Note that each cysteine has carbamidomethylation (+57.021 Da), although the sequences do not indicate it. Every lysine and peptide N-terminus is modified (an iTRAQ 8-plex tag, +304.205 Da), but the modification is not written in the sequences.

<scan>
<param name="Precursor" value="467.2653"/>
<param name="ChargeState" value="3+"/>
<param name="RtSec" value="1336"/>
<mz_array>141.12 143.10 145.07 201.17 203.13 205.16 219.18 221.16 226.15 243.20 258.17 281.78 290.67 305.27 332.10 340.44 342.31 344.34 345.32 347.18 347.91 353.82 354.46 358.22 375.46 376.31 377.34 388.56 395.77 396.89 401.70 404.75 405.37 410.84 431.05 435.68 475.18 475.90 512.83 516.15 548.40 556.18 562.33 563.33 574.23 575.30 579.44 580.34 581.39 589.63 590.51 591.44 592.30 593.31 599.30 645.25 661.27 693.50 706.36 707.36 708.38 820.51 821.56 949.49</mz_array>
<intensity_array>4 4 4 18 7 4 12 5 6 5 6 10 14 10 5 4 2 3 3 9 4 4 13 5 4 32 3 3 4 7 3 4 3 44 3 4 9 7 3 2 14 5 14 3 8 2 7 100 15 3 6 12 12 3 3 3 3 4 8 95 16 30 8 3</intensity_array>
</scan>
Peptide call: ASEDLEK [50%]; ASEDIEK [50%]
Measured neutral mass: 1398.774 Da
Fragment ions (best match):
mz,ion
226.15,y1++
290.67,y2++
347.18,y3++
354.46,b4++
376.31,b1+
377.34,b1+ M+1
404.75,y4++
410.84,b5++
475.18,b6++
512.83,y6++
562.33,y2-H2O+
580.34,y2+
581.39,y2+ M+1
592.30,b3+
593.31,b3+ M+1
693.50,y3+
707.36,b4+
708.38,b4+ M+1
820.51,b5+
821.56,b5+ M+1
949.49,b6+

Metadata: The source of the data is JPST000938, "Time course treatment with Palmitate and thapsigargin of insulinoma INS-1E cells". The biological material was derived from Rattus rattus. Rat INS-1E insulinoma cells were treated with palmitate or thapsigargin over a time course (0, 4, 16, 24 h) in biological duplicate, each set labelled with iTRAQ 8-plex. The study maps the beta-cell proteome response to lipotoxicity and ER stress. Sample details: material: INS-1E insulinoma cells; strain: INS-1E. The proteins had been digested by trypsin. Fragmentation was carried out by CID, with LTQ Orbitrap Velos as the instrument. Expect fragment mass errors of up to 0.5 m/z.